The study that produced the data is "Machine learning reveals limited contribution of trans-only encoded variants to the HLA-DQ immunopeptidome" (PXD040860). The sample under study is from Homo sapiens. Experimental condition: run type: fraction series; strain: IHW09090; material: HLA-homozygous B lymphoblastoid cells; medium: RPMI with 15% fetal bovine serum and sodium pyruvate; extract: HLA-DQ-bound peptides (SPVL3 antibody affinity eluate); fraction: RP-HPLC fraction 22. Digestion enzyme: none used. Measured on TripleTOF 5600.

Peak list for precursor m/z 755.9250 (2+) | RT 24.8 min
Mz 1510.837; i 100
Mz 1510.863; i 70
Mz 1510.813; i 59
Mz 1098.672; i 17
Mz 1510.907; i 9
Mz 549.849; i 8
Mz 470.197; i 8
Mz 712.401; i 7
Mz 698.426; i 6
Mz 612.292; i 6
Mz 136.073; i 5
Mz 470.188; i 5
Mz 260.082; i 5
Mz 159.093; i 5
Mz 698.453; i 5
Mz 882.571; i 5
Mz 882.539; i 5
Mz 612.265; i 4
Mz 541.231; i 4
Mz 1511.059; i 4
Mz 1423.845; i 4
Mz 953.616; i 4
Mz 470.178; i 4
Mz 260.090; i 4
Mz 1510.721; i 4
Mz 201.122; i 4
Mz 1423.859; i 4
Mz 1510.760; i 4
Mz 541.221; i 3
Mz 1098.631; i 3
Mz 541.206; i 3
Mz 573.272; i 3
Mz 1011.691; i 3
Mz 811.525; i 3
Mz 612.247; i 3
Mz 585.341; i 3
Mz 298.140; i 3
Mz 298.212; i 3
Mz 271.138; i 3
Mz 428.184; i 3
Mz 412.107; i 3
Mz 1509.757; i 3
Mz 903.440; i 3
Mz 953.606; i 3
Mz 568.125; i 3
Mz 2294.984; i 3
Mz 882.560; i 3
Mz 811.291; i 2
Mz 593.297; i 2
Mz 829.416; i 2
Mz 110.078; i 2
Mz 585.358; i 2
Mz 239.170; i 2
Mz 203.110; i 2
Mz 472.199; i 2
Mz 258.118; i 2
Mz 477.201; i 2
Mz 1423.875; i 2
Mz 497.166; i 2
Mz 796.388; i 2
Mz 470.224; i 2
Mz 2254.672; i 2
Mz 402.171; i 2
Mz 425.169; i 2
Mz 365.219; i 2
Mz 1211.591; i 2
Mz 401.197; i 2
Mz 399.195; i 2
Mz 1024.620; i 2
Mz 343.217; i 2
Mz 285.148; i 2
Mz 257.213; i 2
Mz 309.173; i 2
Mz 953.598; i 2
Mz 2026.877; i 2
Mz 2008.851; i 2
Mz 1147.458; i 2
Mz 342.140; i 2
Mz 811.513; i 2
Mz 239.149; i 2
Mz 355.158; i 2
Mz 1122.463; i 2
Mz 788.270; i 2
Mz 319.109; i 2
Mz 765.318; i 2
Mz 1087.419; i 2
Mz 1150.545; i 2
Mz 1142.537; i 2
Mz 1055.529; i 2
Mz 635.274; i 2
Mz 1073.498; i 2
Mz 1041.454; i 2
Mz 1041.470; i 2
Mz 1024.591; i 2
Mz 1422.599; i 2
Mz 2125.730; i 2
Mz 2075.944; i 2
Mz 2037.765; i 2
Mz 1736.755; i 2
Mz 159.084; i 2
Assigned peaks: 298.140: b3, 470.188: b5, 541.221: b6, 549.849: y11^2+, 585.341: y5-NH3, 612.265: b7, 698.426: y6-NH3, 796.388: b9, 811.513: y7-NH3, 882.560: y8-NH3, 953.598: y9-NH3, 1024.620: y10-NH3, 1098.672: y11, 1510.837: precursor
Rank 1: [Gln->pyro-Glu]-QVSDGAAAILLARRS (highly likely)
Elemental formula: C64H111N21O21 | Theoretical neutral mass: 1509.8263 Da | Precursor mass error: +6.0 ppm | Bond coverage: 6 of 14 | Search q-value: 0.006 | Protein: 3-ketoacyl-CoA thiolase, peroxisomal (ACAA1, P09110) | Residues: 277-291 | Observed mass: 1509.835 Da | Order taken from the database: Q1-S3, A8-I9, L10-S15